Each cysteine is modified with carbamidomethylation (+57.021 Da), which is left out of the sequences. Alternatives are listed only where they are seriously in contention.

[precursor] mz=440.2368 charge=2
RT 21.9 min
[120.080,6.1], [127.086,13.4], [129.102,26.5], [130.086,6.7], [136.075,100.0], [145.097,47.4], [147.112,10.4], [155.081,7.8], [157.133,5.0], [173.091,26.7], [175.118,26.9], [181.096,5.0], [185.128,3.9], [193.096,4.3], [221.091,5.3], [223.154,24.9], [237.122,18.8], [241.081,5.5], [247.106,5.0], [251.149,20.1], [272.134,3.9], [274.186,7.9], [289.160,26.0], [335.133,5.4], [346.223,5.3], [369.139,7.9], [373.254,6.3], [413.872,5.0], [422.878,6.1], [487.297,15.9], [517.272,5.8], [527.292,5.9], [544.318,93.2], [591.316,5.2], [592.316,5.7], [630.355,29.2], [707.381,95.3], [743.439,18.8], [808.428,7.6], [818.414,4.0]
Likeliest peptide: ATYGNVVR
Estimated confidence: very strong
Formula: C38H62N12O12
Theoretical neutral mass: 878.4610 Da
Mass error: -2.2 ppm
Cleavages seen: 7 of 7
Organism: Mus musculus
Fragment matches:
[120.080,6.1] <?>, [127.086,13.4] <?>, [129.102,26.5] <?>, [130.086,6.7] <?>, [136.075,100.0] <immonium Y>, [145.097,47.4] <a2>, [147.112,10.4] <?>, [155.081,7.8] <b2-H2O>, [157.133,5.0] <?>, [173.091,26.7] <b2>, [175.118,26.9] <y1>, [181.096,5.0] <?>, [185.128,3.9] <?>, [193.096,4.3] <internal YG-CO>, [221.091,5.3] <internal YG>, [223.154,24.9] <?>, [237.122,18.8] <?>, [241.081,5.5] <?>, [247.106,5.0] <?>, [251.149,20.1] <?>, [272.134,3.9] <?>, [274.186,7.9] <y2>, [289.160,26.0] <?>, [335.133,5.4] <internal YGN>, [346.223,5.3] <?>, [369.139,7.9] <?>, [373.254,6.3] <y3>, [413.872,5.0] <?>, [422.878,6.1] <?>, [487.297,15.9] <y4>, [517.272,5.8] <?>, [527.292,5.9] <y5-NH3>, [544.318,93.2] <y5>, [591.316,5.2] <?>, [592.316,5.7] <?>, [630.355,29.2] <?>, [707.381,95.3] <y6>, [743.439,18.8] <?>, [808.428,7.6] <y7>, [818.414,4.0] <?>

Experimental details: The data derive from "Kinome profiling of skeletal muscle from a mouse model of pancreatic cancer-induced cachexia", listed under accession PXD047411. The sample derives from Mus musculus. Quadriceps lysate (1 mg protein) enriched on multiplexed kinase inhibitor beads, then reduced, alkylated and digested with trypsin; C18 cleanup; nanoLC C18 120-min gradient; Orbitrap data-dependent acquisition with HCD. Proteins were cut into peptides with trypsin. Spectra from Q Exactive HF, fragmentation method HCD.